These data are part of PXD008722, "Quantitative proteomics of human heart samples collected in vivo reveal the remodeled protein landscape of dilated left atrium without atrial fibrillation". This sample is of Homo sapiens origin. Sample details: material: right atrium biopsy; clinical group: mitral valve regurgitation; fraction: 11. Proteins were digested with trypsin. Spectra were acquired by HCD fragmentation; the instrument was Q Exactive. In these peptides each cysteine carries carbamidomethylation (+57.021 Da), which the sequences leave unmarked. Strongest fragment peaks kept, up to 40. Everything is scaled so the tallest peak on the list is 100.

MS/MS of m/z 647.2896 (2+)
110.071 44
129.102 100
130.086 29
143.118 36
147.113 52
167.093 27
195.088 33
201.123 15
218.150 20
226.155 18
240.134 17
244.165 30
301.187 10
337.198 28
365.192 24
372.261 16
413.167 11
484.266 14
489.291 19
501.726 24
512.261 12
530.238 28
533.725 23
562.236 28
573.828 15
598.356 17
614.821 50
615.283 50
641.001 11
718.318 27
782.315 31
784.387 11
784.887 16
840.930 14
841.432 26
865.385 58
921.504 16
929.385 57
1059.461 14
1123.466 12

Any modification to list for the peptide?
Yes: oxidation on M9.

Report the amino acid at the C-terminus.
Lysine, i.e. K.

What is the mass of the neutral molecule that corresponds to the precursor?
Multiplying (m/z − 1.00728) by 2 gives a neutral mass of 1292.565 Da.

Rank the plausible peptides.
#1 GIGHFCQEM[+15.9949]AK | 99%

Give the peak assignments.
147.113 y1, 218.150 y2, 782.315 y6, 533.725 y8++, 1123.466 y9, 562.236 y9++, 365.192 b4, 512.261 b5, 929.385 b8, 129.102 y1-H2O, 130.086 y1-NH3, 201.123 y2-NH3, 301.187 y3-CH4SO, 718.318 y6-CH4SO, 865.385 y7-CH4SO, 501.726 y8-CH4SO++, 1059.461 y9-CH4SO, 530.238 y9-CH4SO++, 143.118 a2, 337.198 a4, 484.266 a5, 110.071 H immonium

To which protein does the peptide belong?
Serine dehydratase-like (SDSL, Q96GA7), residues 51 to 61.

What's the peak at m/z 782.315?
The peak at m/z 782.315 comes from y6, that is, the last 6 residues (CQEMAK), charge 1+.

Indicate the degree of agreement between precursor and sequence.
The expected m/z is 647.2894, making the error +0.4 ppm.